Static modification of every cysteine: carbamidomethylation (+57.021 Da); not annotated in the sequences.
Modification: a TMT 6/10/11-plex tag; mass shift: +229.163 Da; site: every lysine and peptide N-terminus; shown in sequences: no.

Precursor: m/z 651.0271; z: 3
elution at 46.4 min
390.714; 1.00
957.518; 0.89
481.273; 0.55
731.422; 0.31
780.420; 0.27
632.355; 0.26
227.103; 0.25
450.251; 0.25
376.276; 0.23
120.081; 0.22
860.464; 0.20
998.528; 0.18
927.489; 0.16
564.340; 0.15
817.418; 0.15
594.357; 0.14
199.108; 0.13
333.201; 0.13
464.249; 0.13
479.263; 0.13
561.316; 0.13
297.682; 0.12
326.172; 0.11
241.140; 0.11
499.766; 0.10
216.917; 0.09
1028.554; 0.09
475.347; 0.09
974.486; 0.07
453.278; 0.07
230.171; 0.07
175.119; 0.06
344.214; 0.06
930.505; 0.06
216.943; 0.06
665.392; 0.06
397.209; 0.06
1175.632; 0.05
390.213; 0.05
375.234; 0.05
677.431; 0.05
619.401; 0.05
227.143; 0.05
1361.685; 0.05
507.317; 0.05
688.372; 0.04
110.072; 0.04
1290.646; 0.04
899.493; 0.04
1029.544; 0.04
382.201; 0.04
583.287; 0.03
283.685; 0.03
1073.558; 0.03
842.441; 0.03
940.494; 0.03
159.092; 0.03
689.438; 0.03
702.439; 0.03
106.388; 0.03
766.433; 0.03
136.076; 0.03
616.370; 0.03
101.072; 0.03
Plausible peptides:
- LTDEELQTDLGMK | 0.90
Modified residues: only the fixed ones; Chemical formula: C78[13C]8H145N17[15N]2O29S; Error: +10.7 ppm; Protein: NAD(+) hydrolase SARM1 (Sarm1, D3ZUM2); Residues: 446-458; Precursor neutral mass: 1950.059 Da; Order taken from the database: L1-E4, Q7-D9
Annotation: 101.072 imm Q | 230.171 cleaved tag | 376.276 y1 | 507.317 y2 | 564.340 y3 | 632.355 y9^2 | 677.431 y4 | 688.372 b4 | 817.418 b5 | 930.505 b6

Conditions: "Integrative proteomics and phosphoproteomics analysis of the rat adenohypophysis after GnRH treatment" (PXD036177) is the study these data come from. organism=Rattus norvegicus. Sample details: material: adenohypophysis; multiplexed conditions: negative control and GnRH (gonadorelin) treated. The proteins underwent trypsin digestion. The peptide ions were fragmented by HCD; the mass spectrometer was Q Exactive HF.